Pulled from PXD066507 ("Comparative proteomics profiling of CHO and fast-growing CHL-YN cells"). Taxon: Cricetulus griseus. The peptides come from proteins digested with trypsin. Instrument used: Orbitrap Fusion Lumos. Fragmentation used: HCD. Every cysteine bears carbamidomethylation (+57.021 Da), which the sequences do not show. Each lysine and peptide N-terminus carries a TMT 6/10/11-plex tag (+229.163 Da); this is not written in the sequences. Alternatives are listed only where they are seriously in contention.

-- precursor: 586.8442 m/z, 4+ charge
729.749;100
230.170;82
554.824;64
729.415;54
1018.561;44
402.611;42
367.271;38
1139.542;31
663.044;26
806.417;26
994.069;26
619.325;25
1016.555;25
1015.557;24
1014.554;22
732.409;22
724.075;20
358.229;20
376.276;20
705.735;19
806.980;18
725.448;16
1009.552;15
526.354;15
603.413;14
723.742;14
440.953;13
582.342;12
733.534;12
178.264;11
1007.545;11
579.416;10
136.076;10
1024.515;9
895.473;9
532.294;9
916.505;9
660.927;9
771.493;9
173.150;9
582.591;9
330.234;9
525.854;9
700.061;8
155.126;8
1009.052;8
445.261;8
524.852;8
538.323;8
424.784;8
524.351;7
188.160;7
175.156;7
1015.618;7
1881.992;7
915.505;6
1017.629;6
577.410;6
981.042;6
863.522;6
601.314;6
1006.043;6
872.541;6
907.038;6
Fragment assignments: 376.276 = y(1) +K, 733.534 = y(2) +K, 367.271 = y(2)^2+, 424.784 = y(3)^2+ +D, 603.413 = y(4)^2+ +K, 402.611 = y(4)^3+, 660.927 = y(5)^2+ +D, 440.953 = y(5)^3+, 725.448 = y(6)^2+ +E, 806.980 = y(7)^2+ +Y, 538.323 = y(7)^3+, 863.522 = y(8)^2+ +L, 907.038 = y(9)^2+ +S, 994.069 = y(11)^2+ +SS, 663.044 = y(11)^3+, 358.229 = b(1) +Q, 445.261 = b(2) +S, 532.294 = b(3) +S, 619.325 = b(4) +S, 732.409 = b(5) +L, 895.473 = b(6) +Y, 1024.515 = b(7) +E, 1139.542 = b(8) +D, 806.417 = b(10)^2+ +KD, 601.314 = b(4)-H2O, 330.234 = a(1), 582.342 = parent-H2O^4+, 582.591 = parent-NH3^4+, 136.076 = imm Y, 230.170 = whole tag
Match: QSSSLYEDKDKK
Certainty: very strong
Alternatives: -
Monoisotopic mass: 2343.3457 Da
Precursor error: +0.8 ppm
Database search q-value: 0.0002
Precursor neutral mass: 2343.348 Da
Order not fixed by the main ion series: none